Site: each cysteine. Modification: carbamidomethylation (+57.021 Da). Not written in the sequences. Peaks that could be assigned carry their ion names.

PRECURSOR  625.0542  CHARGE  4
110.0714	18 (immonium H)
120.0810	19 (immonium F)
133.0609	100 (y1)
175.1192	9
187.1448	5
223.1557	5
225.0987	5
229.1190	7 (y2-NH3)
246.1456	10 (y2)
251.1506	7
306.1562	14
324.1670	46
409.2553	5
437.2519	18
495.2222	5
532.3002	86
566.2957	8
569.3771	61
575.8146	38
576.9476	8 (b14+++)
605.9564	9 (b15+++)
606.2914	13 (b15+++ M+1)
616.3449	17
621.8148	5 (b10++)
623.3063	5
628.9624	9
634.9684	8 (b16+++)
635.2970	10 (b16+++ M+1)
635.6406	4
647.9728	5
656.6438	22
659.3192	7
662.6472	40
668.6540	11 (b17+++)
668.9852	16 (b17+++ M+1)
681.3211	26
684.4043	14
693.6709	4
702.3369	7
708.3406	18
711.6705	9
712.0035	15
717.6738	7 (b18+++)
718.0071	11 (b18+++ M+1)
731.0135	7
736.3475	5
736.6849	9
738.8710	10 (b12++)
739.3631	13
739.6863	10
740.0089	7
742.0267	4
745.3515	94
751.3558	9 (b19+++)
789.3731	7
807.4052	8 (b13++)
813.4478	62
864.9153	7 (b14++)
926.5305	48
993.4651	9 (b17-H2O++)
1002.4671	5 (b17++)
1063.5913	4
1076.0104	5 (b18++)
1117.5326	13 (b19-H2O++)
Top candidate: YRPDEQPSLRPHHDSSTFTLN 0.99
PTMs: none
Elemental formula: C108H161N33O36
Precursor error: +3.8 ppm
Intensity explained: 29%
Precursor neutral mass: 2496.188 Da
Termini: one end was not made by the enzyme
Stretches of unproven order: Y1-R10, P11-H12

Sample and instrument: The sample comes from Mus musculus. Sample conditions: material: primary myoblasts; genotype: floxed control (Tnf flox); time: 2 days differentiation; extract: nuclear protein fraction. The protease used was trypsin. The fragmentation method was HCD, and the measurements were made on Orbitrap Exploris 480.